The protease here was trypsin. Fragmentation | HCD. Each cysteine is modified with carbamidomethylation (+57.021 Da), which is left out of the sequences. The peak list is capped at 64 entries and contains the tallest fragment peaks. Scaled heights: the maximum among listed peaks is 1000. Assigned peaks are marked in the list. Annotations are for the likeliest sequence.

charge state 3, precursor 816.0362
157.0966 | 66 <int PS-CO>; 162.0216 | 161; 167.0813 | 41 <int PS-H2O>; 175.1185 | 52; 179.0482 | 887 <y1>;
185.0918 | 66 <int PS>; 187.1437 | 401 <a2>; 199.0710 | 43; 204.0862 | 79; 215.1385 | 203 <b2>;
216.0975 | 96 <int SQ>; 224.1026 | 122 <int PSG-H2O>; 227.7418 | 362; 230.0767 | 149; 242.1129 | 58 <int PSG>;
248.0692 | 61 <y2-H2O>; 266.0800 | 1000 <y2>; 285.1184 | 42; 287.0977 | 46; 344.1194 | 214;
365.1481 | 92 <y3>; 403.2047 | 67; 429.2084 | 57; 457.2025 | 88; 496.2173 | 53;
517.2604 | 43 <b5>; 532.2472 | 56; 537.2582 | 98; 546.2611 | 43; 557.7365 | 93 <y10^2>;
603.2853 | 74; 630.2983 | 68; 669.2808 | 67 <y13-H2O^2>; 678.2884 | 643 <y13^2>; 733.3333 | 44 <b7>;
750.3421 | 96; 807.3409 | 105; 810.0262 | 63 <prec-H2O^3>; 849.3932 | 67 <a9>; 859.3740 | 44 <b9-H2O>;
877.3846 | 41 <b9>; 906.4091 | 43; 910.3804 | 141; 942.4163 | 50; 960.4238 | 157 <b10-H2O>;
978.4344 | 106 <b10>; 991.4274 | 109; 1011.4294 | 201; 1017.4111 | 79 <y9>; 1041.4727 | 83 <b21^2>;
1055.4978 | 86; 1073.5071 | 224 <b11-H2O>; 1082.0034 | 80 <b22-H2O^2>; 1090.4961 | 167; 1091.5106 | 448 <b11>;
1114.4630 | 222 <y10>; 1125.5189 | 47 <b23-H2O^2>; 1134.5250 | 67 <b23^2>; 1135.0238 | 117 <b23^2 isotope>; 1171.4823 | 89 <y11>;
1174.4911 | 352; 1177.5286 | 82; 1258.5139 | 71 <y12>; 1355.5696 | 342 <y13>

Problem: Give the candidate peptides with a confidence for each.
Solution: TLSQSSESGTLPSGPPGHTMEVSC, almost certain

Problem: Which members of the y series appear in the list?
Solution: y1, y2, y3, y9, y10, y11, y12 and y13.